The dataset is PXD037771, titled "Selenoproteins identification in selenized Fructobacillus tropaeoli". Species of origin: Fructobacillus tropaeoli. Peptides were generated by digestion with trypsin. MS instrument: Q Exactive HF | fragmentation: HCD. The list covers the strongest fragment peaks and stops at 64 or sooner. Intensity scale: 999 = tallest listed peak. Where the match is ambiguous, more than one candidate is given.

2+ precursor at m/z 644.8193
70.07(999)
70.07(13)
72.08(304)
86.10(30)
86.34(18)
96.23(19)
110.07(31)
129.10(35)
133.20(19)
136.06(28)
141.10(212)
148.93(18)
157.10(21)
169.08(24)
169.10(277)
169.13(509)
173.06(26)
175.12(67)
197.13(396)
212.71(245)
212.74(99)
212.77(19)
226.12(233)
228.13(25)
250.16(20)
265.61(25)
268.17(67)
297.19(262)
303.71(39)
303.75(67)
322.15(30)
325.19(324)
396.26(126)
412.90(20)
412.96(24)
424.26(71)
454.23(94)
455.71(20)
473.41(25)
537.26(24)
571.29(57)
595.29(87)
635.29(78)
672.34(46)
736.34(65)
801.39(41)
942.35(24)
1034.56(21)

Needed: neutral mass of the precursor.
It is 1287.624 Da, since (m/z − 1.00728) × 2 gives that value.

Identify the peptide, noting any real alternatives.
VPAGVETGQQM(ox)R
Certainty: 99%

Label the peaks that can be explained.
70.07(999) [immonium P]
70.07(13) [unknown]
72.08(304) [immonium V]
86.10(30) [unknown]
86.34(18) [unknown]
96.23(19) [unknown]
110.07(31) [unknown]
129.10(35) [int GV-28]
133.20(19) [unknown]
136.06(28) [unknown]
141.10(212) [int PA-28]
148.93(18) [unknown]
157.10(21) [int GV]
169.08(24) [unknown]
169.10(277) [int PA]
169.13(509) [a2]
173.06(26) [unknown]
175.12(67) [y1]
197.13(396) [b2]
212.71(245) [unknown]
212.74(99) [unknown]
212.77(19) [unknown]
226.12(233) [int PAG]
228.13(25) [int AGV]
250.16(20) [b3-18]
265.61(25) [unknown]
268.17(67) [b3]
297.19(262) [a4]
303.71(39) [unknown]
303.75(67) [unknown]
322.15(30) [y2]
325.19(324) [b4]
396.26(126) [a5]
412.90(20) [unknown]
412.96(24) [unknown]
424.26(71) [b5]
454.23(94) [int PAGVE]
455.71(20) [unknown]
473.41(25) [unknown]
537.26(24) [unknown]
571.29(57) [y5-64]
595.29(87) [y11(2+)]
635.29(78) [y5]
672.34(46) [y6-64]
736.34(65) [y6]
801.39(41) [y7-64]
942.35(24) [unknown]
1034.56(21) [unknown]

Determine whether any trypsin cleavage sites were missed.
None.

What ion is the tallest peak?
The peak at m/z 70.07 is the ion immonium P, which here means the immonium ion of proline.

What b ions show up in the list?
b2, b3, b4 and b5.